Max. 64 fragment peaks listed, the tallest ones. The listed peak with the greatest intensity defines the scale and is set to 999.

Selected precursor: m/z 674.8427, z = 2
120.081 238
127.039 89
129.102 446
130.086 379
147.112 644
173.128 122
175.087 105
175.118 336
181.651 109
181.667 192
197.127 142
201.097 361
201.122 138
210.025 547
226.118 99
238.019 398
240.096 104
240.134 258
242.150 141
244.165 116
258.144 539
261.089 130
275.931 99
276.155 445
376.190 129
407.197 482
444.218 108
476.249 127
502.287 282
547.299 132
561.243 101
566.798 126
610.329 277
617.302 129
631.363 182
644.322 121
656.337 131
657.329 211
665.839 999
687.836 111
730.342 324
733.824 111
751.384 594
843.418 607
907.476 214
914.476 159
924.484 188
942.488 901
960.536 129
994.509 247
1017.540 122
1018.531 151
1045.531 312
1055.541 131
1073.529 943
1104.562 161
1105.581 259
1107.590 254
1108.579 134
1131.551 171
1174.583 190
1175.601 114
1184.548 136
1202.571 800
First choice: ESEIRDIVMEK
Chance of being right: 0.99
Other contenders: none
Explained intensity: 53% | Cleavages seen: 8 of 10 | Protein match: Probable ribonucleotide transport ATP-binding protein mkl (mkl, P9WQL5) | Location: 137-147 | Precursor neutral mass: 1347.671 Da | Order not fixed by the main ion series: I4-D6
Assigned peaks: y(1)-H2O at 129.102, y(1)-NH3 at 130.086, y(1) at 147.112, y(2)-H2O at 258.144, internal ME at 261.089, y(2) at 276.155, y(3) at 407.197, y(8)²⁺ at 502.287, y(9)²⁺ at 566.798, y(10)²⁺ at 610.329, p-H2O²⁺ at 665.839, b(6) at 730.342, b(7) at 843.418, b(8)-H2O at 924.484, b(8) at 942.488, a(9) at 1045.531, b(9) at 1073.529, a(10) at 1174.583, b(10)-H2O at 1184.548, b(10) at 1202.571

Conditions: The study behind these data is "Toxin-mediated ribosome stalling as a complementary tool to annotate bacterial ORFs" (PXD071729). Biological source: Mycobacterium tuberculosis H37Rv. Enzymatic digestion was performed using trypsin. The mass spectrometer was Orbitrap Eclipse.